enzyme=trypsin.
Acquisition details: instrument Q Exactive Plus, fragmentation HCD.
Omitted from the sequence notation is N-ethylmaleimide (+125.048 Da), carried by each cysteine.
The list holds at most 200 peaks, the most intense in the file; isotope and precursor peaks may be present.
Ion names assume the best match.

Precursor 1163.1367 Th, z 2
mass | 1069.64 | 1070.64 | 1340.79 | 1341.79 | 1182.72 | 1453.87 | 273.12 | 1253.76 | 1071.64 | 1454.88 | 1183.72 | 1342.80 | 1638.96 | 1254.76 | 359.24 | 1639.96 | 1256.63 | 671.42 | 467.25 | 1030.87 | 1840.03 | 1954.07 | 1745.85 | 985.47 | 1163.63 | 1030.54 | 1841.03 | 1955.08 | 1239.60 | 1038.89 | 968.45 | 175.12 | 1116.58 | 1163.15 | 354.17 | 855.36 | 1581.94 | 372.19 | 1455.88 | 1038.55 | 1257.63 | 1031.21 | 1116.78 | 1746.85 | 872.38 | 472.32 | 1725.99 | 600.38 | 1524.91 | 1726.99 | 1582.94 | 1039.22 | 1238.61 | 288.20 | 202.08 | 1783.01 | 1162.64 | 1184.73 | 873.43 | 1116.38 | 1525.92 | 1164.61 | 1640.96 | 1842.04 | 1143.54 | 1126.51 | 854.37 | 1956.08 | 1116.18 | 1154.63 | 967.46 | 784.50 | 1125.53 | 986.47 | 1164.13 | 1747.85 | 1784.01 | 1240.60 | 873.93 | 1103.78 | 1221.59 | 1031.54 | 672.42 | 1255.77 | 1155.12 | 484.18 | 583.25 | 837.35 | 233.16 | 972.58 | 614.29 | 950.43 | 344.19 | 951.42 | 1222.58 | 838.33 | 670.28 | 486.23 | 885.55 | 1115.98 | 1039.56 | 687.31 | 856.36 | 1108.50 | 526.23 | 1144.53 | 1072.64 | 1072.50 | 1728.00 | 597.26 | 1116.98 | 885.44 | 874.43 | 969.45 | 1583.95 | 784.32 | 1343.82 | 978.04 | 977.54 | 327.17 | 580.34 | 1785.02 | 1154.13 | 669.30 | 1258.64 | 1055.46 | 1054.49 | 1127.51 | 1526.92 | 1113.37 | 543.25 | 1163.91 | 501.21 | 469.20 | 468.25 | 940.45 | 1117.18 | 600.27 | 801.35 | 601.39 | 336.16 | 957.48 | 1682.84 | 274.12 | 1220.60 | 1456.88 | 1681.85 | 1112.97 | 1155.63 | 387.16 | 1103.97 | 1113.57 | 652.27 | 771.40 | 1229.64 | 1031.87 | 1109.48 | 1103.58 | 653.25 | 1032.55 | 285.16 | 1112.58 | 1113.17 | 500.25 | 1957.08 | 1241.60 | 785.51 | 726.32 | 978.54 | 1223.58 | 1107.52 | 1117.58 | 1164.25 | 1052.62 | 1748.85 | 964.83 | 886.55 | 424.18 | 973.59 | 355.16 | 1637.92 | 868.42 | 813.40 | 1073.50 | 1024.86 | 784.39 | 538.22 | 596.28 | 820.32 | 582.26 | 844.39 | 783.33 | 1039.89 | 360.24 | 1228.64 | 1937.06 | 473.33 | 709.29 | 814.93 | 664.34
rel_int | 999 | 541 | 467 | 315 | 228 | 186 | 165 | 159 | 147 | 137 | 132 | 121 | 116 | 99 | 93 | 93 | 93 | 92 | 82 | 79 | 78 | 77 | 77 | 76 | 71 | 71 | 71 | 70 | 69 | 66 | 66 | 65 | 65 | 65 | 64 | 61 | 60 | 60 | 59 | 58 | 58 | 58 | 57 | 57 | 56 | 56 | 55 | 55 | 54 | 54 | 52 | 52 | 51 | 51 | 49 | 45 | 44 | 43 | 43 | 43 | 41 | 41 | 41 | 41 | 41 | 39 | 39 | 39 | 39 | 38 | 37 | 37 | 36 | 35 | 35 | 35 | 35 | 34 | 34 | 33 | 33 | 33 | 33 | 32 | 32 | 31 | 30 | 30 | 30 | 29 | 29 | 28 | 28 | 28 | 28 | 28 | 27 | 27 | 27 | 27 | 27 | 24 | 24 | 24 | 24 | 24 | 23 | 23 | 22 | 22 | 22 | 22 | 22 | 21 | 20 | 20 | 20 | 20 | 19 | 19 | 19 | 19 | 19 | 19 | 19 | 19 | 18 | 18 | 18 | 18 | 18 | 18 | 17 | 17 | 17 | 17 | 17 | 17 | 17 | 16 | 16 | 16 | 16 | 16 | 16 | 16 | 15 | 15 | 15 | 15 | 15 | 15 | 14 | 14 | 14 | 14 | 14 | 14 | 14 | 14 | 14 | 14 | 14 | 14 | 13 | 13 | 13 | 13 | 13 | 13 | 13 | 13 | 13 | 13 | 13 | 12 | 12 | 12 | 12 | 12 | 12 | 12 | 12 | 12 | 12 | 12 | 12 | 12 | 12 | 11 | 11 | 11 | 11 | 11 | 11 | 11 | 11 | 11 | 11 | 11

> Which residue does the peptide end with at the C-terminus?
R = arginine.

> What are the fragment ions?
175.12 → y1
202.08 → b2
273.12 → b3
274.12 → b3 M+1
285.16 → internal NAV
288.20 → y2
344.19 → a4
359.24 → y3
360.24 → y3 M+1
372.19 → b4
469.20 → b5-NH3
472.32 → y4
473.33 → y4 M+1
486.23 → b5
526.23 → b6-NH3
543.25 → b6
582.26 → b7-H2O
583.25 → b7-NH3
600.27 → b7
600.38 → y5
601.39 → y5 M+1
669.30 → b8-H2O
670.28 → b8-NH3
671.42 → y6
672.42 → y6 M+1
687.31 → b8
726.32 → b9-H2O
783.33 → b10-H2O
784.32 → b10-NH3
784.50 → y7
785.51 → y7 M+1
801.35 → b10
844.39 → a11
854.37 → b11-H2O
855.36 → b11-NH3
856.36 → b11-NH3 M+1
872.38 → b11
885.55 → y8
886.55 → y8 M+1
957.48 → a12
967.46 → b12-H2O
968.45 → b12-NH3
969.45 → b12-NH3 M+1
972.58 → y9
973.59 → y9 M+1
977.54 → y21^2
978.04 → y21^2 M+1
978.54 → y21^2 M+2
985.47 → b12
986.47 → b12 M+1
1054.49 → b13-H2O
1069.64 → y10
1070.64 → y10 M+1
1071.64 → y10 M+2
1072.50 → b13
1072.64 → y10 M+3
1125.53 → b14-H2O
1126.51 → b14-NH3
1127.51 → b14-NH3 M+1
1143.54 → b14
1144.53 → b14 M+1
1154.13 → p-H2O^2
1154.63 → p-NH3^2
1155.12 → p-NH3^2 M+1
1155.63 → p-NH3^2 M+2
1182.72 → y11
1183.72 → y11 M+1
1184.73 → y11 M+2
1238.61 → b15-H2O
1239.60 → b15-NH3
1240.60 → b15-NH3 M+1
1241.60 → b15-NH3 M+2
1253.76 → y12
1254.76 → y12 M+1
1255.77 → y12 M+2
1256.63 → b15
1257.63 → b15 M+1
1258.64 → b15 M+2
1340.79 → y13
1341.79 → y13 M+1
1342.80 → y13 M+2
1453.87 → y14
1454.88 → y14 M+1
1455.88 → y14 M+2
1456.88 → y14 M+3
1524.91 → y15
1525.92 → y15 M+1
1526.92 → y15 M+2
1581.94 → y16
1582.94 → y16 M+1
1583.95 → y16 M+2
1638.96 → y17
1639.96 → y17 M+1
1640.96 → y17 M+2
1725.99 → y18
1726.99 → y18 M+1
1728.00 → y18 M+2
1783.01 → y19
1784.01 → y19 M+1
1785.02 → y19 M+2
1840.03 → y20
1841.03 → y20 M+1
1842.04 → y20 M+2
1937.06 → y21-NH3
1954.07 → y21
1955.08 → y21 M+1
1956.08 → y21 M+2
1957.08 → y21 M+3

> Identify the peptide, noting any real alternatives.
SNAVNGGSGGAISALPSTLAQLALR, probability 99%

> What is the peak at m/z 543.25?
m/z 543.25 is identified as b6, representing the first 6 residues (SNAVNG), charge 1+.